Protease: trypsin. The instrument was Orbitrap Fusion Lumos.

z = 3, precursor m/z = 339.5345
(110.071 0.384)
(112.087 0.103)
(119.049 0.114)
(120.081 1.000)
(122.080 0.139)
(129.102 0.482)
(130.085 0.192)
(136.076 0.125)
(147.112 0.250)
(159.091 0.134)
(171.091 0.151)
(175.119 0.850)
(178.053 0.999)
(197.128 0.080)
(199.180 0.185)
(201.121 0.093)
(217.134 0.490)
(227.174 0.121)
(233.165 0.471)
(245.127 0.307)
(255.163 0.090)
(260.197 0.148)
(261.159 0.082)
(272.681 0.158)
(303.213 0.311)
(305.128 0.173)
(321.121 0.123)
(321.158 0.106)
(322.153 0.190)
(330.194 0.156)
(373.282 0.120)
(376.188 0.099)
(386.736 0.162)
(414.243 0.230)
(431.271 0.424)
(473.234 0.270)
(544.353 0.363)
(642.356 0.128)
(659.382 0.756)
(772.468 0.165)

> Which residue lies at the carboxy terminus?
Arginine [R].

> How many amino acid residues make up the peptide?
Its length is 8 residues.

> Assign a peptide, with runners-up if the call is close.
PFLDIQKR (prob. 0.99)

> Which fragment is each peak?
175.119 y1
303.213 y2
431.271 y3
544.353 y4
272.681 y4++
659.382 y5
330.194 y5++
772.468 y6
386.736 y6++
245.127 b2
473.234 b4
414.243 y3-NH3
642.356 y5-NH3
217.134 a2
233.165 internal FL-CO
261.159 internal FL
376.188 internal FLD
112.087 Imm-R-NH3
120.081 Imm-F

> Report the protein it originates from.
NADH dehydrogenase [ubiquinone] iron-sulfur protein 5 (NDUFS5, O43920), residues 2 to 9.

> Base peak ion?
The ion Imm-F accounts for m/z 120.081: the immonium ion of phenylalanine.

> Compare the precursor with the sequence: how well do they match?
Using the theoretical m/z of 339.5344, one obtains an error of +0.2 ppm.

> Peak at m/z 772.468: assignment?
The peak at m/z 772.468 is the ion y6, which here means the last 6 residues (LDIQKR), charge 1+.